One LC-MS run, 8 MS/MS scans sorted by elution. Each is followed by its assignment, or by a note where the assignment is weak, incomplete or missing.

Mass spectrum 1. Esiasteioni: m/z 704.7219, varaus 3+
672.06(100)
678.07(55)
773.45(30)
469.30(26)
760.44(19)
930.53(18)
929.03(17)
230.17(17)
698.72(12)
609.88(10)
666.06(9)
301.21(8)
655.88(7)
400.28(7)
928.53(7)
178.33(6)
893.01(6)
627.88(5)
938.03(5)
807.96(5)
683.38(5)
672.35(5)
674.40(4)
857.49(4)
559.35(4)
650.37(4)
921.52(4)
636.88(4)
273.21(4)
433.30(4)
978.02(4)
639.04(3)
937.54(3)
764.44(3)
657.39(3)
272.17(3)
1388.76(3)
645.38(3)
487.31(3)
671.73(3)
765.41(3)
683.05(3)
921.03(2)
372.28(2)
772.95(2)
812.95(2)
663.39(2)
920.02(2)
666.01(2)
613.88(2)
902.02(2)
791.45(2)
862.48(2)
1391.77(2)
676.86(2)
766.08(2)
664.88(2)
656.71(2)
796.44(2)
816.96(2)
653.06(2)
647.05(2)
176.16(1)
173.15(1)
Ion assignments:
- 433.30: y2 +K[+229.1629]G
- 663.39: y4 +TE
- 760.44: y5 +P
- 559.35: y6^2 +K[+229.1629]
- 609.88: y7^2 +T
- 674.40: y8^2 +E
- 773.45: y10^2 +PT
- 301.21: b1 +[+229.1629]-A
- 400.28: b2 +V
- 676.86: b8^2
- 764.44: y10-18^2
- 807.96: y11-98^2
- 857.49: y12-98^2
- 469.30: b3-98
- 796.44: b6-98
- 627.88: b8-98^2
- 791.45: b11-98^2
- 273.21: a1
- 372.28: a2
- 672.06: prec-98^3
- 698.72: prec-18^3
- 487.31: int EK[+229.1629]
- 230.17: whole tag
Plausible peptides:
* [+229.1629]-AVS[+79.9663]PTETK[+229.1629]PTEK[+229.1629]G (0.70)
* [+229.1629]-AVSPT[+79.9663]ETK[+229.1629]PTEK[+229.1629]G (0.30)

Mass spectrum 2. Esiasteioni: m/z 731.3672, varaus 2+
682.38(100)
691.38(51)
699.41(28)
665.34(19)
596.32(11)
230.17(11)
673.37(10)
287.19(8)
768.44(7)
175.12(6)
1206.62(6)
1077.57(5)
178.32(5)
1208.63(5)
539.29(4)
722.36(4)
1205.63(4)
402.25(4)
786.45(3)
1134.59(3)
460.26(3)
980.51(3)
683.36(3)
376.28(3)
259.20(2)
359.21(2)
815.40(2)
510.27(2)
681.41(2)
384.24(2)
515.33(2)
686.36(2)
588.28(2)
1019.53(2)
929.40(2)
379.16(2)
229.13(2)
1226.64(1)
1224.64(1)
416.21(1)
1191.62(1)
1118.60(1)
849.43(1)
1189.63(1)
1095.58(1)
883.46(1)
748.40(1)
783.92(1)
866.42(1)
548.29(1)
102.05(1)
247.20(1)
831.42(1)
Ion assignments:
- 175.12: y1 +R
- 402.25: y4 +GVA
- 515.33: y5 +L
- 699.41: y7 +PS
- 866.42: y8 +S[+79.9663]
- 588.28: y11^2 +PPD
- 287.19: b1 +[+229.1629]-G
- 384.24: b2 +P
- 596.32: b4 +PD
- 229.13: y2-17
- 681.41: y7-18
- 768.44: y8-98
- 883.46: y9-98
- 980.51: y10-98
- 1077.57: y11-98
- 539.29: y11-98^2
- 665.34: b5-98
- 849.43: b7-98
- 929.40: b7-18
- 1019.53: b9-98
- 1118.60: b10-98
- 1189.63: b11-98
- 259.20: a1
- 682.38: prec-98^2
- 722.36: prec-18^2
- 230.17: whole tag
Plausible peptides:
* [+229.1629]-GPPDS[+79.9663]PSLGVAR (0.98)

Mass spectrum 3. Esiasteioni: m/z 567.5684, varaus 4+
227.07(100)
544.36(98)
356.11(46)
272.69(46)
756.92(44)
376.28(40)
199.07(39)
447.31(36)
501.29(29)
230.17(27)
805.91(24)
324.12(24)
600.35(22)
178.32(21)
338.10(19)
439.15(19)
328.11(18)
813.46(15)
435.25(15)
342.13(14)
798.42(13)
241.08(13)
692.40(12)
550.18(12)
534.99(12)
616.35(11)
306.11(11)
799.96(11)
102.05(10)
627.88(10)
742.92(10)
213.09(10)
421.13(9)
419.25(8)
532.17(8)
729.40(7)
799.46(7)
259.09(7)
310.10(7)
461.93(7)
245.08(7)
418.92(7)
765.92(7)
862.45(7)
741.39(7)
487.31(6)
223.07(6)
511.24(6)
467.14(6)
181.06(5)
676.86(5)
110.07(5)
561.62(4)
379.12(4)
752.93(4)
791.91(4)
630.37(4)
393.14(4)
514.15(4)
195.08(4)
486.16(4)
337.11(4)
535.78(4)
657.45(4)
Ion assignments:
- 376.28: y1 +K[+229.1629]
- 447.31: y2 +A
- 544.36: y3 +P
- 272.69: y3^2
- 657.45: y4 +L
- 501.29: b3 +[+229.1629]-AAE
- 600.35: b4 +V
- 729.40: b5 +E
- 676.86: b8^2 +S[+79.9663]VK[+229.1629]
- 741.39: b9^2 +E
- 805.91: b10^2 +Q[+0.9840]
- 862.45: b11^2 +L
- 798.42: b6-98
- 627.88: b8-98^2
- 692.40: b9-98^2
- 756.92: b10-98^2
- 813.46: b11-98^2
- 241.08: int EQ[+0.9840]-18
- 259.09: int EQ[+0.9840]
- 487.31: int K[+229.1629]E
- 616.35: int K[+229.1629]EQ[+0.9840]
- 102.05: imm(E)
- 230.17: whole tag
Plausible peptides:
* [+229.1629]-AAEVES[+79.9663]VK[+229.1629]EQ[+0.9840]LPAK[+229.1629] (0.90)

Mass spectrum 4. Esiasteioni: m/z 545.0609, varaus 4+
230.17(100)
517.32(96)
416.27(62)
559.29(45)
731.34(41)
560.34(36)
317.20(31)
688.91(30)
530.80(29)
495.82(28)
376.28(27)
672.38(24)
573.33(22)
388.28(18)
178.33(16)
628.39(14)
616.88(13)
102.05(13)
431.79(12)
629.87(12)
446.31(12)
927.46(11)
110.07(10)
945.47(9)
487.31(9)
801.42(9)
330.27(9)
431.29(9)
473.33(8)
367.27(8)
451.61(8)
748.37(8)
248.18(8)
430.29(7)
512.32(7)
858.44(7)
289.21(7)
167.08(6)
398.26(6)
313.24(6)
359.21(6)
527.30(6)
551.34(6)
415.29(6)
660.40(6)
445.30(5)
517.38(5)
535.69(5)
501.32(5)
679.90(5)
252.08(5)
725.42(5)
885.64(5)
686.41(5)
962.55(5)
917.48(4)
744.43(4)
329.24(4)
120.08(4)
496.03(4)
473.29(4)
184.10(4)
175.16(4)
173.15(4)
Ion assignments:
- 376.28: y1 +K[+229.1629]
- 367.27: y2^2 +K[+229.1629]
- 431.79: y3^2 +E
- 495.82: y4^2 +Q
- 560.34: y5^2 +E
- 616.88: y6^2 +L
- 660.40: y7^2 +S
- 688.91: y8^2 +G
- 329.24: b1 +[+229.1629]-V
- 559.29: b3 +DD
- 672.38: b4 +L
- 801.42: b5 +E
- 858.44: b6 +G
- 945.47: b7 +S
- 487.31: y4-17^2
- 551.34: y5-18^2
- 679.90: y8-18^2
- 744.43: y9-18^2
- 927.46: b7-18
- 416.27: a2
- 917.48: a7
- 102.05: imm(E)
- 230.17: whole tag
Plausible peptides:
* [+229.1629]-VDDLEGSLEQEK[+229.1629]K[+229.1629] (0.99)

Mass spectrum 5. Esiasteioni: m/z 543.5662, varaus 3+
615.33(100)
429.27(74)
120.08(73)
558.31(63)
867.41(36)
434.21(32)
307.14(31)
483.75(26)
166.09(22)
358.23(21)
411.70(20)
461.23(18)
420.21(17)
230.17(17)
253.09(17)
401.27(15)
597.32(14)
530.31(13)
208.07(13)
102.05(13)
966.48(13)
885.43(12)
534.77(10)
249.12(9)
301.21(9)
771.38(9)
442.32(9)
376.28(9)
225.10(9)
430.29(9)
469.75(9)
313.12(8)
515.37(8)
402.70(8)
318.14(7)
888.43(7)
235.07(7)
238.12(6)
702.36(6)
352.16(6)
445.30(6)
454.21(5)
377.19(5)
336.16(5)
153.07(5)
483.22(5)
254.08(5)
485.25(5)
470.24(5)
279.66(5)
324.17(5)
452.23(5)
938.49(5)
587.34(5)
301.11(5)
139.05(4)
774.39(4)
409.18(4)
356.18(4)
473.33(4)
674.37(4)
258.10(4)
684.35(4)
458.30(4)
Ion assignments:
- 166.09: y1 +F
- 313.12: y2 +M[+15.9949]
- 301.21: b1 +[+229.1629]-A
- 358.23: b2 +G
- 429.27: b3 +A
- 558.31: b4 +E
- 615.33: b5 +G
- 702.36: b6 +S
- 249.12: y2-64
- 336.16: y3-64
- 483.22: y4-64
- 597.32: b5-18
- 684.35: b6-18
- 771.38: b7-98
- 885.43: b8-98
- 401.27: a3
- 530.31: a4
- 587.34: a5
- 674.37: a6
- 235.07: int SM[+15.9949]
- 102.05: imm(E)
- 120.08: imm(F)
- 230.17: whole tag
Plausible peptides:
* [+229.1629]-AGAEGSS[+79.9663]NVFSM[+15.9949]F (0.55)
* [+229.1629]-AGAEGSSNVFS[+79.9663]M[+15.9949]F (0.40)

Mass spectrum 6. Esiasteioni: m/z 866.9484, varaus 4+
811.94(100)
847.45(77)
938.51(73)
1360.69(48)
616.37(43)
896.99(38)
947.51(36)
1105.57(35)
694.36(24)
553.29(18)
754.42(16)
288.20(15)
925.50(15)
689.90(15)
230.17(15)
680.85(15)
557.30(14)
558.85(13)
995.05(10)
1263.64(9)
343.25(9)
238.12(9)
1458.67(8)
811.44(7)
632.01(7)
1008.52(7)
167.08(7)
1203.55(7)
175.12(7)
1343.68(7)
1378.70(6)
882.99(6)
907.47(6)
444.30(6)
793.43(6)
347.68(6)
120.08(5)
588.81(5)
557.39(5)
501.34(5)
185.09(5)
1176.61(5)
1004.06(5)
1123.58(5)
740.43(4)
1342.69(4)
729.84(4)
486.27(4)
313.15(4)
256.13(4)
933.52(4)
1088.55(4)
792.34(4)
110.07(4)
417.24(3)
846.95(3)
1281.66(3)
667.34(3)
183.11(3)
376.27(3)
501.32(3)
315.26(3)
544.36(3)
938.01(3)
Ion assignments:
- 175.12: y1 +R
- 288.20: y2 +I
- 417.24: y3 +E
- 792.34: y6 +HAS[+79.9663]
- 1203.55: y10
- 1458.67: y13 +PSA
- 729.84: y13^2
- 343.25: b1 +[+229.1629]-I
- 444.30: b2 +T
- 557.39: b3 +I
- 501.34: b5^2 +SK[+229.1629]
- 558.85: b6^2 +N[+0.9840]
- 616.37: b7^2 +D
- 689.90: b8^2 +F
- 754.42: b9^2 +E
- 811.94: b10^2 +D
- 847.45: b11^2 +A
- 896.99: b12^2 +V
- 947.51: b13^2 +T
- 1004.06: b14^2 +I
- 486.27: y4-98
- 557.30: y5-98
- 694.36: y6-98
- 347.68: y6-98^2
- 793.43: y7-98
- 907.47: y8-98
- 1008.52: y9-98
- 1105.57: y10-98
- 553.29: y10-98^2
- 1176.61: y11-98
- 588.81: y11-98^2
- 1263.64: y12-98
- 1360.69: y13-98
- 680.85: y13-98^2
- 938.51: b13-18^2
- 995.05: b14-18^2
- 315.26: a1
- 167.08: int PS-18
- 185.09: int PS
- 238.12: int PSA-18
- 256.13: int PSA
- 313.15: int PTN
- 110.07: imm(H)
- 120.08: imm(F)
- 230.17: whole tag
Plausible peptides:
* [+229.1629]-ITISK[+229.1629]N[+0.9840]DFEDAVTIPSAPTNVHAS[+79.9663]EIR (0.90)

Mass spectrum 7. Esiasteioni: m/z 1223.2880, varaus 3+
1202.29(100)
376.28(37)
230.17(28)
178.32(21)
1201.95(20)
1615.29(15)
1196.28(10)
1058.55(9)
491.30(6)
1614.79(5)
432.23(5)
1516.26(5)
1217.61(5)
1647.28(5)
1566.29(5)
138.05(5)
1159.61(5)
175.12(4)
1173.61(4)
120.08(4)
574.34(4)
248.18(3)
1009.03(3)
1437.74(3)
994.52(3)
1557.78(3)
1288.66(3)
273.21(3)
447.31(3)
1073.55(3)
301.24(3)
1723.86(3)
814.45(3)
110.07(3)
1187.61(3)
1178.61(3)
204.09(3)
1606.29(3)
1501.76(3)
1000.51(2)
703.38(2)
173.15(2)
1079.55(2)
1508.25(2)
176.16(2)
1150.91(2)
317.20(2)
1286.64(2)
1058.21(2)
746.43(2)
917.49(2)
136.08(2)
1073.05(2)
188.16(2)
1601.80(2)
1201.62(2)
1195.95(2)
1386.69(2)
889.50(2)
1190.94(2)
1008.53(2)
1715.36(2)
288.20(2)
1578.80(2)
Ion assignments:
- 376.28: y1 +K[+229.1629]
- 491.30: y2 +N[+0.9840]
- 1008.53: y6
- 1079.55: y27^3
- 317.20: b1 +[+229.1629]-S
- 432.23: b2 +D
- 917.49: b6
- 1159.61: b8 +LE
- 1288.66: b9 +E
- 1073.05: b16^2
- 574.34: y3-64
- 703.38: y4-64
- 1286.64: b22-17^2
- 889.50: a6
- 1201.95: prec-64^3
- 1217.61: prec-17^3
- 230.17: whole tag
- 1073.55: b16^2 13C
Plausible peptides:
* [+229.1629]-SDLSRELEEISERLEEAGGATSAQIEM[+15.9949]N[+0.9840]K[+229.1629] (0.90)

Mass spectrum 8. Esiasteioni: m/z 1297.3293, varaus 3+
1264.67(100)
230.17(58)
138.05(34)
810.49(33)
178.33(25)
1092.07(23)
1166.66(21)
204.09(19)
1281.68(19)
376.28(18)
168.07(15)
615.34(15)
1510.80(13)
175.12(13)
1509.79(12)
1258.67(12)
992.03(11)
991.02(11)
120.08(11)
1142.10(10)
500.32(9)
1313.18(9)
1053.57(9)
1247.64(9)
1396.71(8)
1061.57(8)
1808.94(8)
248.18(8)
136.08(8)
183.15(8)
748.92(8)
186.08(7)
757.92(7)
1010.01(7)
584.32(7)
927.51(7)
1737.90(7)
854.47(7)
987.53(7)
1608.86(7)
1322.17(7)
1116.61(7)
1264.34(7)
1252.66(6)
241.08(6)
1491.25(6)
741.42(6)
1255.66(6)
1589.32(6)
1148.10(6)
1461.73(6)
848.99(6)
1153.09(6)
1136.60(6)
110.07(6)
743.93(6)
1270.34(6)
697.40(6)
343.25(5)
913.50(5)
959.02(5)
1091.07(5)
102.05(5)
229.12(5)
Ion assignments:
- 175.12: y1 +R
- 584.32: y4 +YFV
- 697.40: y5 +I
- 810.49: y6 +L
- 1053.57: y8 +QD
- 1166.66: y9 +I
- 1281.68: y10 +D
- 1396.71: y11 +D
- 1509.79: y12 +L
- 1608.86: y13 +V
- 1737.90: y14 +E
- 1808.94: y15 +A
- 500.32: b2 +[+229.1629]-NR
- 615.34: b3 +D
- 854.47: b6-18
- 757.92: b10-98^2
- 927.51: b13-98^2
- 992.03: b14-98^2
- 1092.07: b16-98^2
- 1255.66: b19-98^2
- 1313.18: b20-98^2
- 1491.25: b23-98^2
- 1264.34: prec-98^3
- 229.12: int DL
- 102.05: imm(E)
- 120.08: imm(F)
- 136.08: imm(Y)
- 230.17: whole tag
- 1264.67: prec-98^3 13C
- 1510.80: y12 13C
Plausible peptides:
* [+229.1629]-NRDLGSK[+229.1629]ESS[+79.9663]PLEEAEVLDDIQDLIYFVR picked at isotope +1 (0.55)
* [+229.1629]-NRDLGS[+79.9663]K[+229.1629]ESSPLEEAEVLDDIQDLIYFVR picked at isotope +1 (0.30)
* [+229.1629]-NRDLGSK[+229.1629]ES[+79.9663]SPLEEAEVLDDIQDLIYFVR picked at isotope +1 (0.15)

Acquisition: The sample was sourced from Mus musculus. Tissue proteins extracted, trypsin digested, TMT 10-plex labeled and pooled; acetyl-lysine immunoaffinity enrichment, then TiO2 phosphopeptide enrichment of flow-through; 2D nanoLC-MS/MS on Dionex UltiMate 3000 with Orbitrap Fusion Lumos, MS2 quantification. Conditions of this sample: strain: C57BL/6J; material: quadriceps muscle; extract: TiO2 phosphopeptide enrichment (acetyl-lysine flow-through); sex: female; mixed groups: young, aged, aged + Corylin, pooled reference. Proteins were digested with trypsin. The instrument was Orbitrap Fusion Lumos.